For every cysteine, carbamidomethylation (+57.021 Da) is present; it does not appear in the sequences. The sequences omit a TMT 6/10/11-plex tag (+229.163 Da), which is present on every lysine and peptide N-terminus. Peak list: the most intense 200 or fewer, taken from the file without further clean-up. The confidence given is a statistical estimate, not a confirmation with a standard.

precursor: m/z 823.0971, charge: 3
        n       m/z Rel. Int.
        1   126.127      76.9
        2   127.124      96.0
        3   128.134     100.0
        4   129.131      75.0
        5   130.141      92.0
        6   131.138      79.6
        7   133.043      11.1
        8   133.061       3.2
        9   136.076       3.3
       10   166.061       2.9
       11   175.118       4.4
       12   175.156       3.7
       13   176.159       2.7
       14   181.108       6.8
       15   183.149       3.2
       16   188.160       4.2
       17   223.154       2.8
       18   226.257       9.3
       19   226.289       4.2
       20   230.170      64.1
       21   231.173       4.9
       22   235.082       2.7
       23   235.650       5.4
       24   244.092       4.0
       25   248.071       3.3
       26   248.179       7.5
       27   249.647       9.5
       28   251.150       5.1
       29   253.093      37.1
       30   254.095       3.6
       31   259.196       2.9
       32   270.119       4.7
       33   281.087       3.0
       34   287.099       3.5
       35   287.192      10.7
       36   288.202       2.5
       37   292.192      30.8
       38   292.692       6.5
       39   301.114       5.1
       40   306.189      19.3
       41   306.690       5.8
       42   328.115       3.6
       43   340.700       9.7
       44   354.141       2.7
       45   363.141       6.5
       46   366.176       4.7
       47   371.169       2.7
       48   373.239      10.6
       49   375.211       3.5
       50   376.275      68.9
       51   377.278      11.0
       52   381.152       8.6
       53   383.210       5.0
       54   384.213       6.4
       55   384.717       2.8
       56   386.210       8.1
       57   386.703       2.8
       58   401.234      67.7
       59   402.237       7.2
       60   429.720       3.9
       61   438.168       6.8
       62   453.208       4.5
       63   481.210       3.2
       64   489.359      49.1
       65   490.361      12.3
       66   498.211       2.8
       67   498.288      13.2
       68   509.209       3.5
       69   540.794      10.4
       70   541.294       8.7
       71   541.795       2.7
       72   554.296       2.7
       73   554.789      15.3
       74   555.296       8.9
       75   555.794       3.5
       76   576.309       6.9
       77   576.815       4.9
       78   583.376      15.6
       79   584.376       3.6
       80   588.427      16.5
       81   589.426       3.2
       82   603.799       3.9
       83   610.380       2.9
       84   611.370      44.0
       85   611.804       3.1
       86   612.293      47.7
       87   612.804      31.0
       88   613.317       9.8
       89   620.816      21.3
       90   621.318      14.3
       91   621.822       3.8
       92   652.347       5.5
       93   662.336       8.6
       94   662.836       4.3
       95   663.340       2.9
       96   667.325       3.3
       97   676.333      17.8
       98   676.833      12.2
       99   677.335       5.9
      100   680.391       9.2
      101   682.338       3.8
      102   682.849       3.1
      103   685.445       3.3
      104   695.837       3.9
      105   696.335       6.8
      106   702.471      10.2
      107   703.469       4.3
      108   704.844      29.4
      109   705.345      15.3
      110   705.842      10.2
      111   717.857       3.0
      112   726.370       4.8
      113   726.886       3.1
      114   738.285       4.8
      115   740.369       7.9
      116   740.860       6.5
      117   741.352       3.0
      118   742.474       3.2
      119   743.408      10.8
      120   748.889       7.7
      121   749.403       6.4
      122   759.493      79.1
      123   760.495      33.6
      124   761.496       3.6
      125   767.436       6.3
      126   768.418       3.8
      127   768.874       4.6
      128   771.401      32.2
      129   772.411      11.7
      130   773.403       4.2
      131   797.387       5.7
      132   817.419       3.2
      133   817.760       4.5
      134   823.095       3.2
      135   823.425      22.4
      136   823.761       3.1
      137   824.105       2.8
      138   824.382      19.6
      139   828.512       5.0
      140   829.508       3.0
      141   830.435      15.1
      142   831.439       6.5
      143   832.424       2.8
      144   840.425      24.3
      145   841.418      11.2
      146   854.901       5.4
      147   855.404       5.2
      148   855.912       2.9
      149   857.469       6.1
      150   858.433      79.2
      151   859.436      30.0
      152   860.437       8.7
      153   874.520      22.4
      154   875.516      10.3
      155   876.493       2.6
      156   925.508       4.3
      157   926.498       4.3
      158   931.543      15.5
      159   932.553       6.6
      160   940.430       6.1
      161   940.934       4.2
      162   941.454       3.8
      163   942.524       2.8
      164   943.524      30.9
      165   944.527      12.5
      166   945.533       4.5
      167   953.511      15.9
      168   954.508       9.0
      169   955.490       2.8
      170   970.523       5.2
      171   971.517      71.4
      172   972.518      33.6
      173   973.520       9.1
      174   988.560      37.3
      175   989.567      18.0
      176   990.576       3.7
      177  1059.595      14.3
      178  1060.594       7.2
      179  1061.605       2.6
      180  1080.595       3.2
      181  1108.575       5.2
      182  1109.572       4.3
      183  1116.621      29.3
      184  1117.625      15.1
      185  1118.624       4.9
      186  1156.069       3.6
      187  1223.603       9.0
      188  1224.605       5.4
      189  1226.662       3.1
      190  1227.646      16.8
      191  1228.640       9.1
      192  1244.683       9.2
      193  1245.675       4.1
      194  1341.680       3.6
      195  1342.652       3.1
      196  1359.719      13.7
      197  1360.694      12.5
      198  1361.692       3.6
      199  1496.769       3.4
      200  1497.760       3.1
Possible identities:
#1 GNPICSLHDQGAGGN(deam)GNVLK (99%)
Modifications: deamidation on N15 | Elemental formula: C98[13C]8H173N29[15N]2O34S | Explained intensity: 76% | Cleavages seen: 19 of 19
Identified fragments: 126.127 is tag reporter, 127.124 is tag reporter, 128.134 is tag reporter, 129.131 is tag reporter, 130.141 is tag reporter, 131.138 is tag reporter, 133.043 is imm(C(cam)), 223.154 is int LH-CO, 230.170 is tag ion, 231.173 is tag ion iso1, 244.092 is int DQ, 248.071 is int CS, 251.150 is int LH, 253.093 is int HD, 254.095 is int HD iso1, 259.196 is a1, 287.099 is int N(deam)GN, 287.192 is b1, 301.114 is int DQG, 366.176 is int LHD, 373.239 is a2, 376.275 is y1, 377.278 is y1 iso1, 381.152 is int HDQ, 401.234 is b2, 402.237 is b2 iso1, 453.208 is int SLHD, 489.359 is y2, 490.361 is y2 iso1, 498.211 is int CSLH, 498.288 is b3, 554.789 is b8^2, 555.296 is b8^2 iso1, 555.794 is b8^2 iso2, 583.376 is a4, 584.376 is a4 iso1, 588.427 is y3, 589.426 is y3 iso1, 611.370 is b4, 667.325 is b10-H2O^2, 676.333 is b10^2, 676.833 is b10^2 iso1, 677.335 is b10^2 iso2, 685.445 is y4-NH3, 695.837 is b11-H2O^2, 696.335 is b11-NH3^2, 702.471 is y4, 703.469 is y4 iso1, 704.844 is b11^2, 705.345 is b11^2 iso1, 705.842 is b11^2 iso2, 740.369 is b12^2, 743.408 is a5, 748.889 is y13^2, 759.493 is y5, 760.495 is y5 iso1, 761.496 is y5 iso2, 768.874 is b13^2, 771.401 is b5, 772.411 is b5 iso1, 797.387 is b14^2, 817.419 is precursor-NH3^3, 817.760 is precursor-NH3^3 iso1, 823.095 is precursor^3, 830.435 is a6, 831.439 is a6 iso1, 840.425 is b6-H2O, 854.901 is b15^2, 855.404 is b15^2 iso1, 855.912 is b15^2 iso2, 858.433 is b6, 859.436 is b6 iso1, 860.437 is b6 iso2, 874.520 is y6, 875.516 is y6 iso1, 931.543 is y7, 932.553 is y7 iso1, 940.430 is b17^2, 940.934 is b17^2 iso1, 943.524 is a7, 944.527 is a7 iso1, 945.533 is a7 iso2, 953.511 is b7-H2O, 954.508 is b7-H2O iso1, 971.517 is b7, 972.518 is b7 iso1, 973.520 is b7 iso2, 988.560 is y8, 989.567 is y8 iso1, 990.576 is y8 iso2, 1059.595 is y9, 1060.594 is y9 iso1, 1061.605 is y9 iso2, 1108.575 is b8, 1109.572 is b8 iso1, 1116.621 is y10, 1117.625 is y10 iso1, 1118.624 is y10 iso2, 1223.603 is b9, 1224.605 is b9 iso1, 1227.646 is y11-NH3, 1228.640 is y11-NH3 iso1, 1244.683 is y11, 1496.769 is y13, 1497.760 is y13 iso1

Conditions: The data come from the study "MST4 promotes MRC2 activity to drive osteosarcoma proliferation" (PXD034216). The sample was taken from Homo sapiens. Experimental condition: strain: SaOS-2; material: osteosarcoma cells; tmt mix: MST4 overexpression and empty vector control, three replicates each. Peptides were produced with trypsin as the protease. Fragmentation by HCD; spectra measured on Orbitrap Fusion.